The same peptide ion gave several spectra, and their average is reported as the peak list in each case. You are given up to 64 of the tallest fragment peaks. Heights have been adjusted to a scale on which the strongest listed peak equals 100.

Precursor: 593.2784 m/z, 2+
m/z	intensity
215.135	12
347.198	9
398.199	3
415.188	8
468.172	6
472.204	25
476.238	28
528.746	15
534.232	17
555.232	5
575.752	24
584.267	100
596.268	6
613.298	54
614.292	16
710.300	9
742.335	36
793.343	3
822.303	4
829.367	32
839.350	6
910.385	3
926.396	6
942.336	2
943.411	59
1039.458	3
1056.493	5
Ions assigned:
- 584.27: precursor-H2O++
- 943.41: y8
- 613.30: y5
- 742.34: y6
- 829.37: y7
- 476.24: y4
- 472.20: y8++
- 614.29: y5 isotope
- 528.75: y9++
- 215.14: a2
- 347.20: y3
- 710.30: b6
- 415.19: y7++
- 926.40: y8-NH3
- 839.35: b7
- 468.17: NSEH internal
- 596.27: y5-NH3
- 1056.49: y9
- 555.23: b5-H2O
- 822.30: b7-NH3
- 1039.46: y9-NH3
- 910.39: b8
Putative IDs:
1. ELNSEHEATR - almost certain, 99%
Calculated monoisotopic mass: 1184.5422 Da | Matched intensity: 90%

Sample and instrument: organism=Zea mays. Fragmentation was carried out by CID.